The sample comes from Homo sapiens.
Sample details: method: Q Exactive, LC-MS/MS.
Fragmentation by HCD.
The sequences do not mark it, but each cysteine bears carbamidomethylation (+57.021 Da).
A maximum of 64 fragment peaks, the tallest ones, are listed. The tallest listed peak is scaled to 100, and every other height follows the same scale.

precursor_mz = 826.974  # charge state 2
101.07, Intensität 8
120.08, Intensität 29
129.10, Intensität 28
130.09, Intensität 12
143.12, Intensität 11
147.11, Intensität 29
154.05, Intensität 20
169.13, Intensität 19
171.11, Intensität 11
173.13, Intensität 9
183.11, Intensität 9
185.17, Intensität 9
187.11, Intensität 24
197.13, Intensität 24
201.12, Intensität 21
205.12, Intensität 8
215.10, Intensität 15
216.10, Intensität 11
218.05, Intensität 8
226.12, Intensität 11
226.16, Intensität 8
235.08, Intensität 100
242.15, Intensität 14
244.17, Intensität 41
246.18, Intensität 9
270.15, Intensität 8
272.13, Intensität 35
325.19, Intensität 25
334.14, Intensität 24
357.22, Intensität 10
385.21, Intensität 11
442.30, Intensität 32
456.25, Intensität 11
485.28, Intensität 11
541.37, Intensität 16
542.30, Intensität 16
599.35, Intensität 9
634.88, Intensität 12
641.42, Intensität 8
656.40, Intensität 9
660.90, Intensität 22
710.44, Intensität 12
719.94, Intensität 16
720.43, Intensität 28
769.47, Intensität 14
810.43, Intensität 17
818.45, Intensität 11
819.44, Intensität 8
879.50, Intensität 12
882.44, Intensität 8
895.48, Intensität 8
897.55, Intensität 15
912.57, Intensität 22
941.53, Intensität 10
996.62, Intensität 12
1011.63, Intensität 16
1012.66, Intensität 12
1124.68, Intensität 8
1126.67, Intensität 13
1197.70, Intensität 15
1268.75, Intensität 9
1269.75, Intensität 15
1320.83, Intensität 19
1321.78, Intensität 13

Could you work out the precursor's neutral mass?
1651.933 Da, where the mass equals 2 times (m/z − 1.00728).

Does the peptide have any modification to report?
No, nothing to report.

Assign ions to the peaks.
- y1, 147.11
- y2, 244.17
- y5, 641.42
- y8, 912.57
- y9, 1011.63
- y10, 1126.67
- y11, 1197.70
- y11^2, 599.35
- y12, 1268.75
- y12^2, 634.88
- b2, 215.10
- b3, 272.13
- b4, 385.21
- b5, 456.25
- y1-H2O, 129.10
- y1-NH3, 130.09
- y2-H2O, 226.16
- a2, 187.11
- a4, 357.22
- parent-NH3^2, 818.45
- GLA internal, 242.15
- Q immonium, 101.07

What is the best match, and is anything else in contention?
DVGLAADVGTLQRLPK
Confidence: 99%

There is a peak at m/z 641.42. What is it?
m/z 641.42 corresponds to y5, i.e. the last 5 residues (QRLPK), charge 1+.

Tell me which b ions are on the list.
b2, b3, b4 and b5.